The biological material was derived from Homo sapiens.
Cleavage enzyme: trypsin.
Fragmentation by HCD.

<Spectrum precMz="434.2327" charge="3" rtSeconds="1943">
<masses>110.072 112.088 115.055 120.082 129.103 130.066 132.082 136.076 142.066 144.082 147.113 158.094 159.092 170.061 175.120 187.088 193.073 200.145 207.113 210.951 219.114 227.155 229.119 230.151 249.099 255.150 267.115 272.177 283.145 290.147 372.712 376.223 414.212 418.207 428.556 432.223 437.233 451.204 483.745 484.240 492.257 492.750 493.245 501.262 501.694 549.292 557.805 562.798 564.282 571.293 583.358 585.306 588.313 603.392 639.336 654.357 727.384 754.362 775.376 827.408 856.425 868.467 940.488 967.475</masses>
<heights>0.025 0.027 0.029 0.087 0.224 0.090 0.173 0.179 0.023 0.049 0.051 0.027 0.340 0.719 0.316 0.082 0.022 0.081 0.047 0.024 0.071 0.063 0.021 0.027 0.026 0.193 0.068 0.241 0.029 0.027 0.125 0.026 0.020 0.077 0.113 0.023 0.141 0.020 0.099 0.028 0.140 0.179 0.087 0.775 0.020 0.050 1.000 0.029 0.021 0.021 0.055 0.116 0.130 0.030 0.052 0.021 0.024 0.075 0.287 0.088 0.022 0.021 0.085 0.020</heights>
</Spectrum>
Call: WIQERGLQDR, 99%
Calculated monoisotopic mass: 1299.6684 Da
Share of listed intensity explained: 51%
Precursor neutral mass: 1299.676 Da
Residues the ladder does not order: G6-L7
Annotation: 175.12 = y1 +R, 290.15 = y2 +D, 418.21 = y3 +Q, 588.31 = y5 +GL, 372.71 = y6^2+ +R, 437.23 = y7^2+ +E, 501.26 = y8^2+ +Q, 557.81 = y9^2+ +I, 158.09 = y1-NH3, 727.38 = y6-NH3, 856.43 = y7-NH3, 492.26 = y8-H2O^2+, 492.75 = y8-NH3^2+, 549.29 = y9-NH3^2+, 272.18 = a2, 428.56 = precursor-NH3^3+, 414.21 = int. QER, 112.09 = imm(R-NH3), 159.09 = imm(W)